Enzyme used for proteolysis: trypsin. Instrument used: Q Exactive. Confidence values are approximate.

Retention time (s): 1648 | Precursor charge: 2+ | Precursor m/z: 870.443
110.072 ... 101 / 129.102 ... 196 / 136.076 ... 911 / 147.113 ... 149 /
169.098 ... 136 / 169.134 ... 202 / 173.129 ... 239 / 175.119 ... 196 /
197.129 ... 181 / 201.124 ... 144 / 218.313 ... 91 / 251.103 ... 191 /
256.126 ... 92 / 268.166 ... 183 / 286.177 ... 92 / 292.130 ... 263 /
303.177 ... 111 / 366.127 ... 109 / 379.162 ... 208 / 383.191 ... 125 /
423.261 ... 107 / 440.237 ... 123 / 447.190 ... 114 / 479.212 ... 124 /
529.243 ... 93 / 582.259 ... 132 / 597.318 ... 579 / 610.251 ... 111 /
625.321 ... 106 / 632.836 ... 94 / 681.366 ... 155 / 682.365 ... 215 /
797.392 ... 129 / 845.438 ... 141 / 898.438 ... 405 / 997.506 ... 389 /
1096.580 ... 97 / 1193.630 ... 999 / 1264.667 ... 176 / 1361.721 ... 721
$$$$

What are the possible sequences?
GAYSPAPVVTDEIHQR
Probability: 99%
Close rivals: -

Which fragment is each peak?
1193.63 is y10 | 136.08 is imm Y | 1361.72 is y12 | 597.32 is y10++ | 898.44 is y7 | 997.51 is y8 | 292.13 is b3 | 173.13 is int(VT-CO) | 682.37 is y5 | 379.16 is b4 | 169.13 is int(PV-CO) | 175.12 is y1 | 251.10 is int(YS) | 268.17 is int(APV) | 197.13 is int(PV) | 1264.67 is y11 | 681.37 is y12++ | 201.12 is int(VT) | 169.10 is int(PA) | 797.39 is y6 | 440.24 is y3 | 303.18 is y2 | 110.07 is imm H | 1096.58 is y9 | 632.84 is y11++ | 529.24 is b6-H2O

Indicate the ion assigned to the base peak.
m/z 1193.630: y10, the last 10 residues (PVVTDEIHQR), charge 1+.

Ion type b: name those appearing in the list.
b3 and b4.

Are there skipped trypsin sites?
None.

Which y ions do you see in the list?
y1, y2, y3, y5, y6, y7, y8, y9, y10, y11 and y12.